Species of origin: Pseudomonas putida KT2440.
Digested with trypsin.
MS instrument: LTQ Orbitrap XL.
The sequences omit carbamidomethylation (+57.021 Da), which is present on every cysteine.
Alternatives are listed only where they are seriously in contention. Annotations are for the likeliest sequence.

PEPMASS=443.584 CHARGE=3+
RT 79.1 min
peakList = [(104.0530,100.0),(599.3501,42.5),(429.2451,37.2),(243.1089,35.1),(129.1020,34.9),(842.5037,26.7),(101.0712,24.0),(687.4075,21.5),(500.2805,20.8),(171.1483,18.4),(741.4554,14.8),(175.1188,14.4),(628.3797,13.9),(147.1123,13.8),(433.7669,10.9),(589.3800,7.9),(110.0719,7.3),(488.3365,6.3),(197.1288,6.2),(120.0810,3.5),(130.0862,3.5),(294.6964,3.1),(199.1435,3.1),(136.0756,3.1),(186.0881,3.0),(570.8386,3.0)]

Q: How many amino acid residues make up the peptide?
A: Number of residues: 13.

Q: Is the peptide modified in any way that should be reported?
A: None to report.

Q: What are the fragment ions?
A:
- immonium Q, 101.0712
- immonium M, 104.0530
- y1-H2O, 129.1020
- y1-NH3, 130.0862
- y1, 147.1123
- int(GQ), 186.0881
- int(GGQ), 243.1089
- y4, 429.2451
- y5, 500.2805
- y11^2, 570.8386
- y12^2, 599.3501
- y6, 628.3797
- y7, 741.4554
- y8, 842.5037

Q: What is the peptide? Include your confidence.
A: MGGQLTIKAPNAK, probability 0.99